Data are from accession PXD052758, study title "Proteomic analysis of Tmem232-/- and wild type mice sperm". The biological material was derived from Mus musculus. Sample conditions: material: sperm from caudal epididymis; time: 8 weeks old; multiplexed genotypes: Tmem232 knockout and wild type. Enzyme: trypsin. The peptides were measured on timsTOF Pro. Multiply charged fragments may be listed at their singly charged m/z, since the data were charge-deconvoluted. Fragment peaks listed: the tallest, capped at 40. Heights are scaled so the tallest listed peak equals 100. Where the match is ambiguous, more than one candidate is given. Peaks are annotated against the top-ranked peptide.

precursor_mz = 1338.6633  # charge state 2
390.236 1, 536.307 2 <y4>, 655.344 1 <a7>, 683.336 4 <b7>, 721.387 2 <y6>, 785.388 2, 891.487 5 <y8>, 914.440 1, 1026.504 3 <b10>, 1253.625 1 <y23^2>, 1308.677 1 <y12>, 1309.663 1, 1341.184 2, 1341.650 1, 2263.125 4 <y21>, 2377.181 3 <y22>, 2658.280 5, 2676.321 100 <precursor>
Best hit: AVENPTATEIQDVC[+57.0215]SAVGLNAFLEK (90%)
Formula: C115H186N30O41S; Calculated mass: 2675.3112 Da; Mass error: +0.3 ppm; Cleavages seen: 9 of 24; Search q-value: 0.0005; Observed mass: 2675.312 Da